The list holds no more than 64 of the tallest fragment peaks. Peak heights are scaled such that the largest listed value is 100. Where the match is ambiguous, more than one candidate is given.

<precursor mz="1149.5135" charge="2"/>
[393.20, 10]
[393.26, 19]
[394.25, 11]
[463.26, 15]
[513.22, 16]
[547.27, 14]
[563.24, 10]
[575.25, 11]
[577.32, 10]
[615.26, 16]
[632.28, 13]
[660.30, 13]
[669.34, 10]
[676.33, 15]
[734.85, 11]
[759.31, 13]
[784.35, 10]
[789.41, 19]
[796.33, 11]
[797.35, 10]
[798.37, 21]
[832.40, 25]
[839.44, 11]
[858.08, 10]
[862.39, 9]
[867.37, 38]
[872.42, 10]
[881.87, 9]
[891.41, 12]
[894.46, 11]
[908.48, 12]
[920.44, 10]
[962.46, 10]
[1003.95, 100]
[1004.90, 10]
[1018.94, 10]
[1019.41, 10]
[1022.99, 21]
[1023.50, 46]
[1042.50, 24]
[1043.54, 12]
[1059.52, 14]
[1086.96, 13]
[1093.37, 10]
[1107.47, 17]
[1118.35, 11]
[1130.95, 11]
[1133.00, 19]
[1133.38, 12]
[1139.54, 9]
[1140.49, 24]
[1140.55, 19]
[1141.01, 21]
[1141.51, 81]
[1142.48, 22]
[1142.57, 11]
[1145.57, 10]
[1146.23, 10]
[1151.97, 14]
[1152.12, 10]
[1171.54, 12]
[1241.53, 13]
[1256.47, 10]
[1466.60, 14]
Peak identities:
393.26	y3
796.33	y6
867.37	y7
1466.60	y12
862.39	y15++
1003.95	y17++
575.25	b4
632.28	b5
832.40	b7
1059.52	b9
615.26	b5-NH3
1042.50	b9-NH3
1171.54	b10-NH3
547.27	a4
1140.49	p-H2O++
1141.01	p-NH3++
669.34	int(PWGTVQ)
Putative peptide: QYPWGTVQVENEAHC(+47.98)DFVK
Estimated probability: 35%
Neutral mass: 2297.012 Da

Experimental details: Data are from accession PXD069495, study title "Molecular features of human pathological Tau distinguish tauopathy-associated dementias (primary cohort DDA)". In terms of species, the sample is from Homo sapiens. Conditions of this sample: material: cerebral cortex; clinical group: chronic traumatic encephalopathy; extract: sarkosyl-insoluble fraction. Proteins were proteolysed with trypsin. The spectra were recorded on timsTOF Pro.